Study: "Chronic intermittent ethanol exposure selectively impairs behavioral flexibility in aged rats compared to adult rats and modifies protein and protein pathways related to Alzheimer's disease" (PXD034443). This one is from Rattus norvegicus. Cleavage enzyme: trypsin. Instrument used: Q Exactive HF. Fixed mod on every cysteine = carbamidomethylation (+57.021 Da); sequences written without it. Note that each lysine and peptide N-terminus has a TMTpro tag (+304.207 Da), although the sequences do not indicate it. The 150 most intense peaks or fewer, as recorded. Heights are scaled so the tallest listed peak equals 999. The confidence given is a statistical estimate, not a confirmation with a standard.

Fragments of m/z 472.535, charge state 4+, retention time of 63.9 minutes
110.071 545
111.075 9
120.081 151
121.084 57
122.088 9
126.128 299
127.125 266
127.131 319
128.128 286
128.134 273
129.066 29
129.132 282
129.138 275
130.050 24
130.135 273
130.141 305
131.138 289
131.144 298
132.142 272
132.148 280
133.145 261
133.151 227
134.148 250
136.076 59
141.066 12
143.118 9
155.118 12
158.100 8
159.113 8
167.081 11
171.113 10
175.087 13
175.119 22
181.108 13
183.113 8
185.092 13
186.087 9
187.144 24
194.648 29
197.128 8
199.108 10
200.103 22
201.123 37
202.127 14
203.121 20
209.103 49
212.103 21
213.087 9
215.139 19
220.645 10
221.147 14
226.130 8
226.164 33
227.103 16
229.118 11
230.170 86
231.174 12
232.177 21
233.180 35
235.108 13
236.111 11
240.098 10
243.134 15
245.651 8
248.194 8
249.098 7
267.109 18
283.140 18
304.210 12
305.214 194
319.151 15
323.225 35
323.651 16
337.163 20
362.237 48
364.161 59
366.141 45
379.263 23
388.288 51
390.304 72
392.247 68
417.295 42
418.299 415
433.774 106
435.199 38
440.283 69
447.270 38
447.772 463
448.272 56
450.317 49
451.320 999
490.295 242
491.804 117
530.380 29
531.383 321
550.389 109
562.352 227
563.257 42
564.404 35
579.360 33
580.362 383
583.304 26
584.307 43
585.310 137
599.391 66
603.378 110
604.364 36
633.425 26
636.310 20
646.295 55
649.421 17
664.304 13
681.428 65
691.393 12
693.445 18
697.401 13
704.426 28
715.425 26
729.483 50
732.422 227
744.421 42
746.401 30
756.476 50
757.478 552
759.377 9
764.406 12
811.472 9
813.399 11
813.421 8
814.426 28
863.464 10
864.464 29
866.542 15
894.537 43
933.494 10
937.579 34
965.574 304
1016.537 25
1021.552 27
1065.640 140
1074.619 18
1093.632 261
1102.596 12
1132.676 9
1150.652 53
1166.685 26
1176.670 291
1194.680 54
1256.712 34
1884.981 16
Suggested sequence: LLPEHAQTLEK
Match confidence: very strong, 99%
Modifications: only the fixed ones; Theoretical neutral mass: 1886.1122 Da; Explained intensity: 75%; Cleavages seen: 9 of 10; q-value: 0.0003; Protein match: 40-kDa huntingtin-associated protein (F8a1, M0RDU0); Species: Rattus norvegicus; Neutral mass: 1886.111 Da; Order taken from the database: P3-E4
Ion assignments:
110.07,immonium H
111.08,immonium H M+1
126.13,reporter
127.13,reporter
127.13,reporter
128.13,reporter
128.13,reporter
129.13,reporter
129.14,reporter
130.14,reporter
130.14,reporter
131.14,reporter
131.14,reporter
132.14,reporter
132.15,reporter
133.15,reporter
133.15,reporter
134.15,reporter
181.11,int(HA-CO)
187.14,int(TL-CO)
197.13,int(TL-H2O)
199.11,int(PE-CO)
200.10,int(AQ)
209.10,int(HA)
215.14,int(TL)
226.16,y1 2+
227.10,int(PE)
243.13,int(LE)
249.10,int(EH-H2O)
267.11,int(EH)
305.21,whole tag
337.16,int(HAQ)
364.16,int(PEH)
390.30,a1
418.30,b1
435.20,int(PEHA)
447.77,b5 2+
448.27,b5 2+ M+1
451.32,y1
531.38,b2
562.35,y2-H2O
563.26,int(PEHAQ)
580.36,y2
664.30,int(PEHAQT)
693.45,y3
729.48,a4
757.48,b4
866.54,a5
894.54,b5
937.58,a6
965.57,b6
1065.64,a7
1093.63,b7
1166.69,a8
1176.67,b8-H2O
1194.68,b8
Probably mixed in: GQLEMVK (3+), giving b2 490.30, y2 550.39, b3 603.38, y3 681.43, b4 732.42, b5 863.46